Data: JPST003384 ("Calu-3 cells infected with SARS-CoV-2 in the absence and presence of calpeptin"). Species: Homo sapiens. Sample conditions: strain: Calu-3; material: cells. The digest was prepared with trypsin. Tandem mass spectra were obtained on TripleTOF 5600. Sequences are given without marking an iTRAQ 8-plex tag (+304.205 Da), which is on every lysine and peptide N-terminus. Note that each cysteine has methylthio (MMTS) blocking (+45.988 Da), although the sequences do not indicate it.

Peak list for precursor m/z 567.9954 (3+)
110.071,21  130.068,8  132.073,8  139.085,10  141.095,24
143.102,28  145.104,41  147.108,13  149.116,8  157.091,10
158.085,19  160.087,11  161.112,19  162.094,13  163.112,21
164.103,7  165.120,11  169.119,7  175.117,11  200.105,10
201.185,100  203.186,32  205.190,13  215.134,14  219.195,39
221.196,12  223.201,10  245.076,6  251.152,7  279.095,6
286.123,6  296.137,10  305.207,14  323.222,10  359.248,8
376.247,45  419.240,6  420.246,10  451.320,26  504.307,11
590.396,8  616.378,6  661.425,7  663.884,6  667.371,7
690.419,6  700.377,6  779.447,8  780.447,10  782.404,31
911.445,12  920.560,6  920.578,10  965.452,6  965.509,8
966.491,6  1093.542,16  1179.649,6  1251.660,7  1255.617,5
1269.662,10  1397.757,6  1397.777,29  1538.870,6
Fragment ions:
y1 +K: 451.320
y5: 920.578
b1 +A: 376.247
b2 +Q: 504.307
b3 +Y: 667.371
b4 +D: 782.404
b5 +E: 911.445
b8 +LAR: 1251.660
y2-NH3: 590.396
y3-NH3: 661.425
Best match: AQYDELARK
Match confidence: 0.99
Error: -1.6 ppm
Share of listed intensity explained: 18%
Cleavages seen: 6 of 8
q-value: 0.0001
Precursor neutral mass: 1700.964 Da